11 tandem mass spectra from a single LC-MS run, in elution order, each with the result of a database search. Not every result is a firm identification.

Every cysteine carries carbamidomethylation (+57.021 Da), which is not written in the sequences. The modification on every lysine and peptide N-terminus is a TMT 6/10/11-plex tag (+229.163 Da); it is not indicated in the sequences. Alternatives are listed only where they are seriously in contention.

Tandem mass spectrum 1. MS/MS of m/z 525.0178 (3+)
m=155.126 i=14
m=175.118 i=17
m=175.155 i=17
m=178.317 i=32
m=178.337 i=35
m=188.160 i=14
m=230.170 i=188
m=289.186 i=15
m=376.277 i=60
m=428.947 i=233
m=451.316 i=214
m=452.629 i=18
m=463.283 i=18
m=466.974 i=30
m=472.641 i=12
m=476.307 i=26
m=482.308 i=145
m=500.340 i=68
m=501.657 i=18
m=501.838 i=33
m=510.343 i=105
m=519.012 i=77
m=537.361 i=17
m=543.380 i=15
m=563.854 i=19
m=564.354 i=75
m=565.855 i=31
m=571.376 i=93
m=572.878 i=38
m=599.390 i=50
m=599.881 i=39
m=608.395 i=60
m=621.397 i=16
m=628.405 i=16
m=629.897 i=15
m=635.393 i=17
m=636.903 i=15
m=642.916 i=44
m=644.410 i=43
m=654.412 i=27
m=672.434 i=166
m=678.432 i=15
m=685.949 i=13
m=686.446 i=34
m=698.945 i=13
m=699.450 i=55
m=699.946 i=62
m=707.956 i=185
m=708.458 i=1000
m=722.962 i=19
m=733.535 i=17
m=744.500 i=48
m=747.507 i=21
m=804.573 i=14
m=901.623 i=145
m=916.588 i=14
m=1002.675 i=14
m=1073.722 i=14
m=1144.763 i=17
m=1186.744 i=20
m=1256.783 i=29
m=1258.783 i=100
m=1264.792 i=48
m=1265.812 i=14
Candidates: unidentified
Neutral mass: 1572.032 Da

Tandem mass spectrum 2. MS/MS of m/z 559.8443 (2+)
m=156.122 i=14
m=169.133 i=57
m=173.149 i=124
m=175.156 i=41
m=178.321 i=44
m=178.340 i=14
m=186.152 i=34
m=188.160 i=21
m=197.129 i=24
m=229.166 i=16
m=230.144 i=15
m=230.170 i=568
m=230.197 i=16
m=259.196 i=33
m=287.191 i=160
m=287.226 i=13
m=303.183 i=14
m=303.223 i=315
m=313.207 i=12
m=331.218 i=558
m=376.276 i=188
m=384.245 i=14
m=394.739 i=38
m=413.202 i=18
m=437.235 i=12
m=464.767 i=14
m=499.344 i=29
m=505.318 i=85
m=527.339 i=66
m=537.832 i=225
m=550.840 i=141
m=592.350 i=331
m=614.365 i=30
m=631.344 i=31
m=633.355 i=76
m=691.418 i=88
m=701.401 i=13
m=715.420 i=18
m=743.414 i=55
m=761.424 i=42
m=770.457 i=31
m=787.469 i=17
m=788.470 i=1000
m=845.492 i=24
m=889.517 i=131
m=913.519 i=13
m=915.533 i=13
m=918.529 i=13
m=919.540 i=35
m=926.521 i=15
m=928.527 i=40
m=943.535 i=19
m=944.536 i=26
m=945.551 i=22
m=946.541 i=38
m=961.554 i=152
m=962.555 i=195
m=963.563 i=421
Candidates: no confident match
Neutral mass: 1117.674 Da

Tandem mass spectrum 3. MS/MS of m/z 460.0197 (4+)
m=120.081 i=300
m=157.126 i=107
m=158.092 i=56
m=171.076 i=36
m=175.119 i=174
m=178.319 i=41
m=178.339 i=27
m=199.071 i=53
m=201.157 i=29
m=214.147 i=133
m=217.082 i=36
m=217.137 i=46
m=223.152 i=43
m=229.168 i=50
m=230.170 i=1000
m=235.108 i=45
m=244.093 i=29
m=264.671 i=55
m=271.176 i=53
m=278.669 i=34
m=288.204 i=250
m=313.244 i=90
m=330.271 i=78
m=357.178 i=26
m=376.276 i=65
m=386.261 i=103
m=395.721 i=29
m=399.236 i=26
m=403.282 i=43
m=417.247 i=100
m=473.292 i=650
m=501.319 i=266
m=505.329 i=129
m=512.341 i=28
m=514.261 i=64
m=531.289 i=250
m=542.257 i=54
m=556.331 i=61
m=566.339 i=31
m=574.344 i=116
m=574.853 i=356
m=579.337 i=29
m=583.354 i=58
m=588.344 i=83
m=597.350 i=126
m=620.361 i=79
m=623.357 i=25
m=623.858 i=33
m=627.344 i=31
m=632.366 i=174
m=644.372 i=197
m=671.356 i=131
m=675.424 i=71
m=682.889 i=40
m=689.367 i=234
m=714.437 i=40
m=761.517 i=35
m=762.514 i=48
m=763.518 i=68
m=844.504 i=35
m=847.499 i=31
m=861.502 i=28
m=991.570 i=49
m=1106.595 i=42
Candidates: no peptide assigned
Neutral mass: 1836.050 Da

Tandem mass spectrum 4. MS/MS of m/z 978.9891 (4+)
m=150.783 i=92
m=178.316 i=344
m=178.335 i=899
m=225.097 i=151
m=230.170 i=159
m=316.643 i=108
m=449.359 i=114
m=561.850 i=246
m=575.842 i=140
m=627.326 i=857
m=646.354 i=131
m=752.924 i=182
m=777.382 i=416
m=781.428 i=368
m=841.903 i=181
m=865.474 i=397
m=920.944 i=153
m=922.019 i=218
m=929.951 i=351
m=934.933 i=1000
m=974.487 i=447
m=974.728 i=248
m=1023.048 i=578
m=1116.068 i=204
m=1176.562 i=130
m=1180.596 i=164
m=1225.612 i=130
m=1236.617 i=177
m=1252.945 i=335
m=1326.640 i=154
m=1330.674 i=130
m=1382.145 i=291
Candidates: no peptide assigned
Neutral mass: 3911.927 Da

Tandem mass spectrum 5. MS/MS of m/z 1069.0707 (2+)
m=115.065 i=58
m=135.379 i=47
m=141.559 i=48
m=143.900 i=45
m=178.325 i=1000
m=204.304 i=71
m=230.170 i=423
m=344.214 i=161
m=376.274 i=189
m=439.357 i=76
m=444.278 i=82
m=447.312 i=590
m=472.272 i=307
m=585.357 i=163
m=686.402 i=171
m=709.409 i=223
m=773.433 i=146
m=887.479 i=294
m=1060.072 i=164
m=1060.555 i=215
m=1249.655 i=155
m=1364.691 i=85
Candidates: unknown
Neutral mass: 2136.127 Da

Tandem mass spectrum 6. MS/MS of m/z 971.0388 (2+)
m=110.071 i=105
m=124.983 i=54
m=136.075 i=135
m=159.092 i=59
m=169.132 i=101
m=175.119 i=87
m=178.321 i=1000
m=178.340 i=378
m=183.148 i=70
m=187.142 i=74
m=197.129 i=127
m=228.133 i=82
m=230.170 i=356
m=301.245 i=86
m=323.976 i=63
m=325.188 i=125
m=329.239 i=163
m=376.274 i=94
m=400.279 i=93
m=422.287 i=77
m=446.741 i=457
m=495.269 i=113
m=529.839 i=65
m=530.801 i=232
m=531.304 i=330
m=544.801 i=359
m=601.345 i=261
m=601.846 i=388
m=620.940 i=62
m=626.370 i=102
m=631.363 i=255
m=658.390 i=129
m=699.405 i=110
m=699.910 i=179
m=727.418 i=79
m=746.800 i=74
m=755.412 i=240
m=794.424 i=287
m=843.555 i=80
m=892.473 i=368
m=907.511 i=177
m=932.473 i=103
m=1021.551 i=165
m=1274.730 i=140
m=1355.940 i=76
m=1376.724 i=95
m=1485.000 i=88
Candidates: unknown
Neutral mass: 1940.063 Da

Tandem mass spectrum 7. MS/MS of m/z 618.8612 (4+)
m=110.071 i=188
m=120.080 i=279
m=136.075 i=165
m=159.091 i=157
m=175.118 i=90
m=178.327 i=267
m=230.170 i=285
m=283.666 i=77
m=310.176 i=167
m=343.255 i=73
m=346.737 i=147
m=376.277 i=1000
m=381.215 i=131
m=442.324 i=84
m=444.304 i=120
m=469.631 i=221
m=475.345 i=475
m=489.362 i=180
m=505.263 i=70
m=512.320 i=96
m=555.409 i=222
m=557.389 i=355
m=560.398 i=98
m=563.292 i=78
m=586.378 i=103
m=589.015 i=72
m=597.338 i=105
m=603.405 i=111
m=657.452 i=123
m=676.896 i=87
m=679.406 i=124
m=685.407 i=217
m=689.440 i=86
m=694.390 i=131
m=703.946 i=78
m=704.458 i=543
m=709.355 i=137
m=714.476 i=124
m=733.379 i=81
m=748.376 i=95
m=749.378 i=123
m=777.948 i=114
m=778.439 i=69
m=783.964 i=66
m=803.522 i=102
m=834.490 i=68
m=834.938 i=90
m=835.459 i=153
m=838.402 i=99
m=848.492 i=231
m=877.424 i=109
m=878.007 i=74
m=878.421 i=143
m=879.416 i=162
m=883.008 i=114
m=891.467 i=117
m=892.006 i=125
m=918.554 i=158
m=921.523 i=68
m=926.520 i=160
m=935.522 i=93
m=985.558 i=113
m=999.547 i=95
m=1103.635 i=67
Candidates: no peptide assigned
Neutral mass: 2471.416 Da

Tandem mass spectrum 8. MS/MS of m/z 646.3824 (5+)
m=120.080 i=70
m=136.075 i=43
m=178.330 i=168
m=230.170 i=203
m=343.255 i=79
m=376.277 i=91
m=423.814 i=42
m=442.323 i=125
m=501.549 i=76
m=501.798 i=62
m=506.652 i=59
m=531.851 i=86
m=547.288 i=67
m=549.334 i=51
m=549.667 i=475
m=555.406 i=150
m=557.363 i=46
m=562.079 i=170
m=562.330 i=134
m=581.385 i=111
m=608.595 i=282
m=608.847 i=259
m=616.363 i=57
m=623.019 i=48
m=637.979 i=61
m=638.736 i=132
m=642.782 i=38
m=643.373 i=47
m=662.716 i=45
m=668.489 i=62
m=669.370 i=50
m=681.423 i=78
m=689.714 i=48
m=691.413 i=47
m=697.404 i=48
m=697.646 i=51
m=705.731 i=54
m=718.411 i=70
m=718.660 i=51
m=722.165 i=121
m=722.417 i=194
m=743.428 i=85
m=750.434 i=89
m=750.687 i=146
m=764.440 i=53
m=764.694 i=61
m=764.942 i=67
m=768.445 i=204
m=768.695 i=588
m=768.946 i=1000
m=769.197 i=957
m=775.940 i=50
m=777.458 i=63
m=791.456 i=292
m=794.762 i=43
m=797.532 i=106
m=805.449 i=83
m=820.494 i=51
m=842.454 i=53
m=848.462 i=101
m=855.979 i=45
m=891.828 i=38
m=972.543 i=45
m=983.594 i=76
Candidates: no reliable match
Neutral mass: 3226.876 Da

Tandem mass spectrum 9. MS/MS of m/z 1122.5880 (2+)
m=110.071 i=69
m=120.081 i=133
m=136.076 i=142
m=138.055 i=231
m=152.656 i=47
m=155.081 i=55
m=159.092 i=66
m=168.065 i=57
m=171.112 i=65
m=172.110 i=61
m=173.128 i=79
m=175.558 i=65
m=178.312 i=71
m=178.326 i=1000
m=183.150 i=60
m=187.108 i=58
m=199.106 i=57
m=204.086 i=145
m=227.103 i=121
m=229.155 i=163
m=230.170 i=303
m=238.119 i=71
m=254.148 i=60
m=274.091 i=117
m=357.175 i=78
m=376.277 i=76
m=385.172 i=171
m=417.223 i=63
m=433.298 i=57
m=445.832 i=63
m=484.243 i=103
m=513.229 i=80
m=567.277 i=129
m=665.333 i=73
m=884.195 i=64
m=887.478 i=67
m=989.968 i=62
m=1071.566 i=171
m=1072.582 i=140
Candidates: none found
Neutral mass: 2243.161 Da

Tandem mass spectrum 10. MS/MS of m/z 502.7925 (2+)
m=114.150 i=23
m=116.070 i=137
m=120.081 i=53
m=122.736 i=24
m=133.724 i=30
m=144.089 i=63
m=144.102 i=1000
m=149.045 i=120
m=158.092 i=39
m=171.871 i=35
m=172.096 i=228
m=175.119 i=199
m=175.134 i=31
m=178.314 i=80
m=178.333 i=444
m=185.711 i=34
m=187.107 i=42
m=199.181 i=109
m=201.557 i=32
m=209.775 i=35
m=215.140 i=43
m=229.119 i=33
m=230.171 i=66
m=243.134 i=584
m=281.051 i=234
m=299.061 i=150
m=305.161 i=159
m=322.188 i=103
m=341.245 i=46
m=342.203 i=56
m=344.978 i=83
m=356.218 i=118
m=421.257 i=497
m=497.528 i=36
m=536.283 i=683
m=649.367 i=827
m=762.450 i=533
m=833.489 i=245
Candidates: none found
Neutral mass: 1003.570 Da

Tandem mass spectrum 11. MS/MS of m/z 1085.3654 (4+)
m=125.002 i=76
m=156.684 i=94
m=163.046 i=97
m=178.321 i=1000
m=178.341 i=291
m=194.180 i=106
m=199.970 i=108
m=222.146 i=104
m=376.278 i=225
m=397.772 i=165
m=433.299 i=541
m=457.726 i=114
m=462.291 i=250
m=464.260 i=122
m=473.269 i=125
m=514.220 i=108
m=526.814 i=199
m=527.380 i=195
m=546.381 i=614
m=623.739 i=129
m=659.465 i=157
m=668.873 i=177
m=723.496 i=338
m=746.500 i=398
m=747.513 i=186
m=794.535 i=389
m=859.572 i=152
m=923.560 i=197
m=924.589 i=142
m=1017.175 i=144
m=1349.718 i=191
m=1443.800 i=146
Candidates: no peptide assigned
Neutral mass: 4337.432 Da

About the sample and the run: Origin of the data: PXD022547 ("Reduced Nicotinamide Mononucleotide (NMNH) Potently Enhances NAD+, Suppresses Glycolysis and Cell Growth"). Sample source (organism): Homo sapiens. Conditions of this sample: material: cultured cells. Digested with trypsin. The measurements used Orbitrap Fusion Lumos as the mass spectrometer and HCD for fragmentation.